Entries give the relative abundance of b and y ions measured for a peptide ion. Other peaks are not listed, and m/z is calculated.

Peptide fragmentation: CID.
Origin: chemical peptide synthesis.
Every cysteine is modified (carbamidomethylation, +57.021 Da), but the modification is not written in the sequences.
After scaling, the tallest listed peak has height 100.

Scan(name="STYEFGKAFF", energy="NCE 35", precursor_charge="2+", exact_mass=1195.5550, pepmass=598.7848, data=[
    (189.087, 3.0, "b2"),
    (313.155, 23.0, "y2"),
    (352.150, 3.0, "b3"),
    (384.192, 6.0, "y3"),
    (442.711, 3.0, "b8^2"),
    (481.193, 21.0, "b4"),
    (504.745, 43.0, "y8^2"),
    (512.287, 7.0, "y4"),
    (516.245, 16.0, "b9^2"),
    (555.269, 2.0, "y9^2"),
    (569.308, 39.0, "y5"),
    (628.261, 15.0, "b5"),
    (685.283, 5.0, "b6"),
    (716.377, 40.0, "y6"),
    (813.378, 14.0, "b7"),
    (845.419, 19.0, "y7"),
    (884.415, 42.0, "b8"),
    (1008.483, 23.0, "y8"),
    (1031.483, 100.0, "b9")
])

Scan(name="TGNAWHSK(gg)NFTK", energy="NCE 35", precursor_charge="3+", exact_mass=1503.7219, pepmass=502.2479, data=[
    (147.113, 1.0, "y1"),
    (159.076, 8.0, "b2"),
    (248.160, 1.0, "y2"),
    (255.140, 4.0, "y4^2"),
    (273.119, 6.0, "b3"),
    (334.151, 2.0, "b6^2"),
    (344.156, 8.0, "b4"),
    (395.229, 3.0, "y3"),
    (419.725, 6.0, "y6^2"),
    (488.254, 14.0, "y7^2"),
    (509.272, 3.0, "y4"),
    (530.236, 1.0, "b5"),
    (581.294, 59.0, "y8^2"),
    (616.812, 38.0, "y9^2"),
    (629.292, 3.0, "b10^2"),
    (667.295, 3.0, "b6"),
    (673.834, 100.0, "y10^2"),
    (679.815, 6.0, "b11^2"),
    (702.344, 46.0, "y11^2"),
    (751.410, 2.0, "y5"),
    (838.442, 5.0, "y6"),
    (975.501, 2.0, "y7")
])

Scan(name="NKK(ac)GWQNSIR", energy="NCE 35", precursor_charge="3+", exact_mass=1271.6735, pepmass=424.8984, data=[
    (175.119, 6.0, "y1"),
    (235.640, 1.0, "b4^2"),
    (243.145, 9.0, "b2"),
    (245.143, 4.0, "y4^2"),
    (288.203, 12.0, "y2"),
    (309.172, 12.0, "y5^2"),
    (328.679, 24.0, "b5^2"),
    (375.235, 45.0, "y3"),
    (392.709, 40.0, "b6^2"),
    (402.212, 24.0, "y6^2"),
    (413.251, 84.0, "b3"),
    (449.730, 8.0, "b7^2"),
    (470.272, 8.0, "b4"),
    (489.278, 100.0, "y4"),
    (493.246, 4.0, "b8^2"),
    (515.775, 77.0, "y8^2"),
    (549.788, 2.0, "b9^2"),
    (579.823, 22.0, "y9^2"),
    (617.337, 28.0, "y5"),
    (656.352, 10.0, "b5"),
    (784.410, 2.0, "b6"),
    (803.416, 1.0, "y6"),
    (860.437, 3.0, "y7")
])

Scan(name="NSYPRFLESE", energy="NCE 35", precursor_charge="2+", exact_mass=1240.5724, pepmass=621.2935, data=[
    (202.082, 6.0, "b2"),
    (235.092, 17.0, "y2"),
    (309.653, 2.0, "b5^2"),
    (364.135, 5.0, "y3"),
    (365.146, 38.0, "b3"),
    (390.698, 1.0, "y6^2"),
    (439.730, 8.0, "b7^2"),
    (462.198, 2.0, "b4"),
    (477.219, 3.0, "y4"),
    (504.251, 4.0, "b8^2"),
    (520.756, 33.0, "y8^2"),
    (547.767, 21.0, "b9^2"),
    (564.272, 9.0, "y9^2"),
    (765.368, 5.0, "b6"),
    (780.389, 3.0, "y6"),
    (877.441, 100.0, "y7"),
    (878.452, 45.0, "b7"),
    (1007.495, 37.0, "b8"),
    (1040.505, 18.0, "y8"),
    (1094.526, 7.0, "b9")
])

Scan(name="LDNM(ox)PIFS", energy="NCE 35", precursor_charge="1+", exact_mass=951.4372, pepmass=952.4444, data=[
    (343.161, 3.0, "b3"),
    (463.255, 41.0, "y4"),
    (490.197, 35.0, "b4"),
    (587.249, 7.0, "b5"),
    (610.291, 6.0, "y5"),
    (700.333, 40.0, "b6"),
    (724.333, 10.0, "y6"),
    (847.402, 100.0, "b7")
])

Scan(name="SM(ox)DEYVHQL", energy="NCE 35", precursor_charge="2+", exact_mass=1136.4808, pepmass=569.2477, data=[
    (235.075, 27.0, "b2"),
    (248.648, 2.0, "y4^2"),
    (260.160, 7.0, "y2"),
    (350.102, 14.0, "b3"),
    (397.219, 96.0, "y3"),
    (452.214, 3.0, "y7^2"),
    (479.144, 31.0, "b4"),
    (496.288, 45.0, "y4"),
    (503.700, 52.0, "b8^2"),
    (525.732, 17.0, "y8^2"),
    (642.208, 17.0, "b5"),
    (659.351, 51.0, "y5"),
    (741.276, 34.0, "b6"),
    (788.394, 19.0, "y6"),
    (878.335, 11.0, "b7"),
    (903.421, 100.0, "y7"),
    (1006.393, 2.0, "b8")
])

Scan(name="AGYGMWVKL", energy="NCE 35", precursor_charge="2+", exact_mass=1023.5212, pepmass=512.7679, data=[
    (260.197, 53.0, "y2"),
    (292.129, 8.0, "b3"),
    (349.151, 12.0, "b4"),
    (359.265, 19.0, "y3"),
    (367.207, 2.0, "y6^2"),
    (447.221, 19.0, "b8^2"),
    (448.739, 79.0, "y7^2"),
    (477.249, 15.0, "y8^2"),
    (480.191, 54.0, "b5"),
    (545.345, 36.0, "y4"),
    (666.270, 21.0, "b6"),
    (676.385, 19.0, "y5"),
    (733.407, 63.0, "y6"),
    (765.339, 100.0, "b7"),
    (893.434, 67.0, "b8"),
    (896.470, 17.0, "y7"),
    (953.491, 6.0, "y8")
])